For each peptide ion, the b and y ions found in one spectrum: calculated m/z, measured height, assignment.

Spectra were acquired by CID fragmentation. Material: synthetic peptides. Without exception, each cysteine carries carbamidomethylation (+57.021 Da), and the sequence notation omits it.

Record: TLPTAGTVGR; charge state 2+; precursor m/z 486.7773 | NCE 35
175.1190 10 y1
215.1390 68 b2
232.1404 5 y2
245.1426 2 y5++
312.1918 5 b3
331.1850 6 y7++
331.2088 6 y3
379.7114 999 y8++
413.2395 5 b4
432.2565 7 y4
436.2534 4 y9++
541.2980 5 b6
560.3151 10 y6
642.3457 4 b7
661.3628 9 y7
741.4141 5 b8
758.4155 228 y8
798.4356 7 b9
871.4996 1 y9

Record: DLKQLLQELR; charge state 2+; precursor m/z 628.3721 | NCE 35
229.1183 7 b2
288.2030 183 y2
329.6978 1 y5++
356.2236 1 b6++
357.2133 47 b3
417.2456 113 y3
420.2529 1 b7++
450.2691 25 y7++
484.7742 7 b8++
485.2718 129 b4
514.3166 703 y8++
541.3162 2 b9++
545.3042 260 y4
570.8586 999 y9++
598.3559 95 b5
658.3882 350 y5
711.4399 79 b6
771.4723 524 y6
839.4985 41 b7
899.5309 787 y7
968.5411 99 b8
1027.6259 50 y8
1081.6252 51 b9

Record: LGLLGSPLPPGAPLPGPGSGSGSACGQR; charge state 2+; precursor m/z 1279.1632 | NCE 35
360.1990 2 y3
397.2809 2 b4
454.3024 3 b5
520.2296 22 y4
541.3344 7 b6
591.2668 27 y5
637.7808 8 y14++
638.3872 32 b7
678.2988 23 y6
694.3228 5 y15++
735.3203 43 y7
742.8492 6 y16++
751.4713 143 b8
778.3677 3 y17++
806.8785 6 y18++
822.3523 34 y8
848.5240 20 b9
855.4048 15 y19++
879.3737 73 y9
903.9312 724 y20++
945.5768 14 b10
960.4733 16 y21++
966.4058 32 y10
1002.5983 43 b11
1008.9996 226 y22++
1023.4272 9 y11
1052.5156 83 y23++
1073.6354 322 b12
1081.0264 148 y24++
1120.4800 118 y12
1137.5684 49 y25++
1170.6881 27 b13
1177.5015 31 y13
1194.1105 39 y26++
1222.6212 24 y27++
1274.5542 7 y14
1283.7722 13 b14
1380.8250 18 b15
1387.6383 21 y15
1437.8464 48 b16
1484.6910 639 y16
1534.8992 9 b17
1555.7281 90 y17
1591.9207 14 b18
1612.7496 86 y18
1678.9526 33 b19
1709.8024 112 y19
1735.9741 12 b20
1806.8551 999 y20
1823.0061 24 b21
1880.0276 8 b22
1919.9392 22 y21
1967.0597 14 b23

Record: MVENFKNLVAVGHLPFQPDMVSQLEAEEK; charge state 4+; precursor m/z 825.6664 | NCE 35
231.1162 1 b2
238.6212 1 y4++
276.1554 24 y2
360.1588 2 b3
405.1980 29 y3
467.2298 21 y8++
474.2017 1 b4
476.2351 92 y4
538.2839 14 b9++
573.8024 8 b10++
582.2842 28 y10++
599.6554 16 b16+++
605.2777 165 y5
621.2701 10 b5
623.3367 26 b11++
639.7977 11 y11++
642.3416 35 b17+++
651.8474 4 b12++
666.6594 3 y17+++
688.3241 266 y12++
713.0348 183 b19+++
718.3618 141 y6
718.6894 141 y19+++
720.3768 29 b13++
742.3684 6 y20+++
749.3651 11 b6
752.3534 10 y13++
756.7150 119 b20+++
776.9189 47 b14++
789.7378 280 b21+++
813.0859 24 y22+++
818.7485 4 b22+++
846.4203 58 y7
851.1002 11 y23+++
861.4346 45 b23+++
863.4080 2 b7
874.4140 12 y15++
898.9794 308 b16++
899.1293 308 b24+++
933.4524 421 y8
942.8214 165 y25+++
963.0087 999 b17++
976.4921 2 b8
980.8356 4 y26+++
999.4855 11 y17++
1008.8368 101 b27+++
1023.8499 5 y27+++
1027.9962 14 y18++
1032.5208 91 y9
1051.8510 215 b28+++
1069.0486 223 b19++
1075.5604 15 b9
1077.5304 12 y19++
1113.0490 7 y20++
1134.5688 282 b20++
1146.5975 8 b10
1162.5833 4 y21++
1163.5613 35 y10
1184.1030 126 b21++
1227.6190 29 b22++
1245.6660 5 b11
1278.5883 13 y11
1291.6483 39 b23++
1348.1904 4 b24++
1375.6410 69 y12
1413.7284 4 y25++
1503.6996 2 y13

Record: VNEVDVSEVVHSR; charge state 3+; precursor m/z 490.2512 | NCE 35
175.1190 23 y1
200.1086 3 y3++
214.1186 148 b2
262.1510 29 y2
299.1770 13 y5++
343.1612 115 b3
363.6983 9 y6++
399.2099 41 y3
407.2143 119 y7++
442.2296 50 b4
456.7485 145 y8++
498.2783 37 y4
514.2620 999 y9++
557.2566 18 b5
563.7962 381 y10++
597.3467 21 y5
604.3013 9 b11++
628.3175 774 y11++
647.8173 97 b12++
656.3250 12 b6
685.3389 431 y12++
726.3893 6 y6
743.3570 2 b7
813.4213 17 y7
872.3996 10 b8
912.4897 4 y8
971.4680 5 b9
1027.5167 2 y9
1070.5364 1 b10
1126.5851 1 y10

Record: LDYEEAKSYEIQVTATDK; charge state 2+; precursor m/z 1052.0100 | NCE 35
363.1874 34 y3
392.1816 10 b3
434.2245 47 y4
521.2242 21 b4
535.2722 163 y5
550.2507 1 b9++
614.7720 8 b10++
634.3406 87 y6
650.2668 51 b5
671.3141 4 b11++
691.8618 34 y12++
721.3039 156 b6
727.3803 46 y13++
735.3434 16 b12++
762.3992 135 y7
784.8776 10 b13++
791.9016 54 y14++
835.4014 13 b14++
849.3989 63 b7
856.4229 48 y15++
870.9200 8 b15++
875.4833 199 y8
921.4438 8 b16++
936.4309 144 b8
937.9545 779 y16++
978.9573 35 b17++
995.4680 44 y17++
1004.5259 209 y9
1099.4943 65 b9
1167.5892 313 y10
1228.5369 130 b10
1254.6212 999 y11
1341.6208 147 b11
1382.7162 328 y12
1453.7533 244 y13
1469.6794 81 b12
1568.7479 175 b13
1582.7959 79 y14
1669.7955 65 b14
1711.8385 9 y15
1740.8326 55 b15
1841.8804 28 b16
1874.9019 4 y16
1956.9073 77 b17
1989.9287 1 y17

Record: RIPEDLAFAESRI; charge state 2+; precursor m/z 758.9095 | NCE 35
270.1924 42 b2
288.2030 11 y2
361.6952 1 y6++
362.7030 3 b6++
367.2452 9 b3
375.2350 321 y3
397.2138 2 y7++
398.2216 9 b7++
471.7558 18 b8++
496.2878 136 b4
504.2776 13 y4
507.2744 12 b9++
511.2693 5 y9++
575.3148 38 y5
575.7906 38 y10++
611.3148 979 b5
615.3117 7 b11++
624.3170 30 y11++
680.8590 22 y12++
693.3622 160 b12++
722.3832 58 y6
724.3988 54 b6
793.4203 245 y7
795.4359 116 b7
906.5043 999 y8
942.5043 127 b8
1013.5414 120 b9
1021.5313 149 y9
1142.5841 651 b10
1150.5739 11 y10
1229.6161 49 b11
1247.6266 293 y11
1360.7107 84 y12
1385.7172 1 b12

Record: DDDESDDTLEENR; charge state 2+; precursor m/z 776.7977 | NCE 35
231.0612 21 b2
289.1619 192 y2
346.0881 100 b3
381.1931 2 y6++
418.2045 563 y3
475.1307 221 b4
539.7360 13 y9++
547.2471 999 y4
562.1627 156 b5
604.2573 61 y10++
660.3311 486 y5
661.7708 300 y11++
677.1897 156 b6
719.2842 16 y12++
761.3788 307 y6
792.2166 134 b7
876.4058 323 y7
893.2643 332 b8
991.4327 395 y8
1006.3483 466 b9
1078.4647 846 y9
1135.3910 472 b10
1207.5073 149 y10
1264.4336 190 b11
1322.5343 46 y11
1378.4764 112 b12

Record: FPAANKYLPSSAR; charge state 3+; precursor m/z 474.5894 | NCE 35
167.0977 1 y3++
175.1190 9 y1
210.6137 1 y4++
245.1284 84 b2
246.1561 16 y2
259.1401 378 y5++
315.6821 76 y6++
316.1656 76 b3
333.1881 44 y3
396.7056 58 b7++
397.2138 58 y7++
420.2201 182 y4
453.2476 390 b8++
461.2613 10 y8++
501.2456 29 b5
501.7740 29 b9++
517.2729 999 y5
518.2827 297 y9++
545.2900 22 b10++
553.8013 71 y10++
588.8060 4 b11++
589.3198 750 y11++
624.3246 4 b12++
629.3406 83 b6
630.3569 97 y6
637.8462 204 y12++
792.4039 43 b7
793.4203 53 y7
905.4880 141 b8
921.5153 2 y8
1035.5582 1 y9

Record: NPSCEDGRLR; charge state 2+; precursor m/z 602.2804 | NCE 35
175.1190 43 y1
212.1030 57 b2
288.2030 73 y2
299.1350 29 b3
308.6799 18 y5++
373.2012 8 y6++
444.3041 33 y3
453.2165 69 y7++
459.1656 54 b4
496.7325 999 y8++
501.3256 799 y4
515.2245 59 b9++
545.2589 418 y9++
588.2083 61 b5
616.3525 58 y5
703.2352 364 b6
745.3951 16 y6
760.2567 6 b7
905.4258 42 y7
916.3577 89 b8
992.4578 16 y8
1029.4418 166 b9
1089.5106 6 y9

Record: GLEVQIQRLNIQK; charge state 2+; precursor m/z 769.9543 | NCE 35
275.1714 162 y2
300.1554 221 b3
386.2454 5 y6++
388.2554 177 y3
399.2238 126 b4
450.2747 55 y7++
462.7667 80 b8++
502.2984 311 y4
506.8167 27 y8++
519.3087 36 b9++
527.2824 138 b5
570.8460 154 y9++
576.3302 174 b10++
615.3824 254 y5
620.3802 963 y10++
632.8723 320 b11++
640.3665 256 b6
684.9016 154 y11++
696.9016 55 b12++
741.4435 22 y12++
771.4835 2 y6
899.5421 561 y7
924.5261 410 b8
1012.6262 560 y8
1037.6102 541 b9
1140.6848 391 y9
1151.6531 599 b10
1239.7532 96 y10
1264.7372 999 b11
1368.7958 17 y11
1392.7958 422 b12